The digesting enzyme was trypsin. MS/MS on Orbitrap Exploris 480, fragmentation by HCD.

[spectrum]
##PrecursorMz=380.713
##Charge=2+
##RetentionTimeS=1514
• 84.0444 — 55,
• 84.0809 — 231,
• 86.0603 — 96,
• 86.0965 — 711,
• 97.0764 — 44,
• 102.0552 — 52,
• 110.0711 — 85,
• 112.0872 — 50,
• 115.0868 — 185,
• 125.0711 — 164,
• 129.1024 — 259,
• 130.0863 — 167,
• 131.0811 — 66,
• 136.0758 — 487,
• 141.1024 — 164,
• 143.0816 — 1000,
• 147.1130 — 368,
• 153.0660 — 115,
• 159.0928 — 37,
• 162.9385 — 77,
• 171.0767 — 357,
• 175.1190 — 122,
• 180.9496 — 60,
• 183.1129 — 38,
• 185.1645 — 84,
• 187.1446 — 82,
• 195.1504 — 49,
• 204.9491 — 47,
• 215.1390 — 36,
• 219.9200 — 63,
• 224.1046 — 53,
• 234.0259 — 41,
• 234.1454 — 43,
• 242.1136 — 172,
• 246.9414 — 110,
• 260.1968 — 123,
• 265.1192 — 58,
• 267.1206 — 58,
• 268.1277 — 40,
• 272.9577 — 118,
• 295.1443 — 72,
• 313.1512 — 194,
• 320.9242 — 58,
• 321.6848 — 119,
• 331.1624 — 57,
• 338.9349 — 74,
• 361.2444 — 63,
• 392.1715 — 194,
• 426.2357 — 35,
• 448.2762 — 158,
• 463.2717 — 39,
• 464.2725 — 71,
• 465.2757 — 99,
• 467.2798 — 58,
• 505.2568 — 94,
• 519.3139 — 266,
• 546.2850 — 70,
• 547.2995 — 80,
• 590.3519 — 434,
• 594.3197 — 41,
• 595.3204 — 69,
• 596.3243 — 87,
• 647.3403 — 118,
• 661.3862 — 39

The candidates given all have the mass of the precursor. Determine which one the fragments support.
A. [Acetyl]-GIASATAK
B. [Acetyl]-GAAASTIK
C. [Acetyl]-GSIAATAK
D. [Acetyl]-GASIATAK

B.

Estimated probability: 85%
Peak annotations:
84.0809 imm. K-NH3
86.0965 imm. L/I
129.1024 y1-H2O
130.0863 y1-NH3
143.0816 a2
147.1130 y1
153.0660 b2-H2O
171.0767 b2
187.1446 int. TI-CO
215.1390 int. TI
224.1046 b3-H2O
242.1136 b3
260.1968 y2
313.1512 b4
331.1624 int. AAST
361.2444 y3
448.2762 y4
519.3139 y5
590.3519 y6
661.3862 y7